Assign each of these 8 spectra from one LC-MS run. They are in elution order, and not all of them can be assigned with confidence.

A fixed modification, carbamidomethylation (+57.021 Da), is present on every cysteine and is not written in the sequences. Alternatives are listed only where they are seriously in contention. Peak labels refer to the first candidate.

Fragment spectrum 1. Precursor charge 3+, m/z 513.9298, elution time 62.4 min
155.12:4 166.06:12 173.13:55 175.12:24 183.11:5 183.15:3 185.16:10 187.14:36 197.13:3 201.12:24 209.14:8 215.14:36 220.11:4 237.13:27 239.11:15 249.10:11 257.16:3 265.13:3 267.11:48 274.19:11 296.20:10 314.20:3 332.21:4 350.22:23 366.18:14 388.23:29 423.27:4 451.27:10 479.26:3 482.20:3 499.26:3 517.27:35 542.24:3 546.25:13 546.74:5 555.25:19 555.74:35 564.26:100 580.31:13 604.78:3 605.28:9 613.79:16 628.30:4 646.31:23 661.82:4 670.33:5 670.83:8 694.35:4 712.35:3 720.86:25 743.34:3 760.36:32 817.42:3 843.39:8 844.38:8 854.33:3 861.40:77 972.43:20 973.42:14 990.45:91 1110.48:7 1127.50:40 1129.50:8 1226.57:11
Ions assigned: none made
Likeliest peptide: unknown

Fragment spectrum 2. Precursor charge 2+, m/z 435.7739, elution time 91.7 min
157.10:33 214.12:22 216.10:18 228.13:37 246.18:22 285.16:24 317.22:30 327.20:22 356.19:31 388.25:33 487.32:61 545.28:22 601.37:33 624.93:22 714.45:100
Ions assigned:
- y2 +VK, 246.18
- y3 +A, 317.22
- y4 +A, 388.25
- y5 +V, 487.32
- y6 +N, 601.37
- y7 +L, 714.45
- b2 +GV, 157.10
- int NV, 214.12
- int LN, 228.13
- int NVA, 285.16
- int VLN, 327.20
- int NVAA, 356.19
Likeliest peptide: GVLNVAAVK
Posterior probability: 90%

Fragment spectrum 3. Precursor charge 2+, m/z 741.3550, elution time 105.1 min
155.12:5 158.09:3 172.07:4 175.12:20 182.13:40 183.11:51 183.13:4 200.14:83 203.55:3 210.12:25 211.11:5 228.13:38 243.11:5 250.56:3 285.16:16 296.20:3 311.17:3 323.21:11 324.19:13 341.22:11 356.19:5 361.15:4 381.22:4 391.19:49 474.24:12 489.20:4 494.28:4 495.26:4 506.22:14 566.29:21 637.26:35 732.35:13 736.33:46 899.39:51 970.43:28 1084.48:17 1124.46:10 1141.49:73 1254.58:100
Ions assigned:
- y1 +R, 175.12
- y3 +SE, 391.19
- y8, 970.43
- y9 +N, 1084.48
- y10 +G, 1141.49
- y11 +L, 1254.58
- b2 +QV, 228.13
- b3 +L, 341.22
- y1-NH3, 158.09
- y10-NH3, 1124.46
- b2-H2O, 210.12
- b2-NH3, 211.11
- b3-H2O, 323.21
- b3-NH3, 324.19
- b4-NH3, 381.22
- b5-NH3, 495.26
- a2, 200.14
- p-H2O++, 732.35
- int GN, 172.07
- int LGN, 285.16
Likeliest peptide: QVLGNDYVMASER
Posterior probability: 95%

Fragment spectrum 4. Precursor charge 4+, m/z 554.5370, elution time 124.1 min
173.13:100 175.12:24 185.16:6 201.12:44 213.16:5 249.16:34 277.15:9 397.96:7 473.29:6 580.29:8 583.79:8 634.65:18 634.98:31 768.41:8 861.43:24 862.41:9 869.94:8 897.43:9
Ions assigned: none made
Likeliest peptide: no peptide assigned

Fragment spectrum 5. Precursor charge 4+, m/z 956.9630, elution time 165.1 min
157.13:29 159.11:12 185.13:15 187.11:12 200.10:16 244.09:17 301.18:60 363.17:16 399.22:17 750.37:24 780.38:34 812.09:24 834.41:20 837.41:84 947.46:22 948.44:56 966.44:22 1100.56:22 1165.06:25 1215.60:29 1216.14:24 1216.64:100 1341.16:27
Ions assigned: none made
Likeliest peptide: unknown

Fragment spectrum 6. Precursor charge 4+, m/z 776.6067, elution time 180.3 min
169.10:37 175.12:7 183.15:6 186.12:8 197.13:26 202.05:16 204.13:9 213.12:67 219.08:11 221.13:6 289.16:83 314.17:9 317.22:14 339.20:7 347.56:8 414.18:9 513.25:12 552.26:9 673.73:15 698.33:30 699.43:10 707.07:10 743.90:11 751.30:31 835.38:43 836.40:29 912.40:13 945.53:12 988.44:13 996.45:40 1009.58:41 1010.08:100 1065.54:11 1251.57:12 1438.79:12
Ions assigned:
- y1 +R, 175.12
- y2 +N, 289.16
- y5 +FFD, 698.33
- y6 +H, 835.38
- y15++, 912.40
- y17++ +PA, 996.45
- b2 +AM[Oxidation], 219.08
- b7, 751.30
- int PAMN, 414.18
- int PAMNV, 513.25
Likeliest peptide: AM[Oxidation]FNDGVLTFPAMNVNDADTKHFFDNR
Posterior probability: 90%

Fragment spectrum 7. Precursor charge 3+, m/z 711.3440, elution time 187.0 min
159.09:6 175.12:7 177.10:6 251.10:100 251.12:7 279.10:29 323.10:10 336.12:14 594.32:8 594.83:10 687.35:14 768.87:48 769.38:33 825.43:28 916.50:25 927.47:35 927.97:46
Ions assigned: none made
Likeliest peptide: no confident match

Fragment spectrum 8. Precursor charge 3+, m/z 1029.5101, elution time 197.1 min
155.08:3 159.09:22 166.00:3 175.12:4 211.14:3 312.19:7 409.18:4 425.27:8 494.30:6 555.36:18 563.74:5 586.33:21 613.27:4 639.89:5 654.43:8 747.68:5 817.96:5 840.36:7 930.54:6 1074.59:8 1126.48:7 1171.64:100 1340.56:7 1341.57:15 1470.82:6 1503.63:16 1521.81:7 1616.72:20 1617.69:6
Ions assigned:
- y1 +R, 175.12
- y5, 555.36
- y6 +V, 654.43
- y8 +FE, 930.54
- y10 +GS, 1074.59
- y11 +P, 1171.64
- y11++, 586.33
- b4, 409.18
- int PG, 155.08
- int PL, 211.14
- immonium W, 159.09
Likeliest peptide: HGVDPDPHGNQVDYVWVPGSFEVPLVAR
Posterior probability: 90%

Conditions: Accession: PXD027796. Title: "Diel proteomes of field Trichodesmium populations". Field populations of the nitrogen-fixing cyanobacterium Trichodesmium were sampled over a diel cycle in the subtropical Atlantic to follow day-night oscillations of the proteome. Colonies were collected in biological triplicate at several time points, and the study asks how photosynthesis and nitrogen fixation can occur together during the day. Sample conditions: organism: Trichodesmium; material: colonies of mixed morphology; setting: open ocean surface, subtropical Atlantic; extract: SDS protein extract, tryptic digest. The peptides come from proteins digested with trypsin. Data were collected on Q Exactive HF.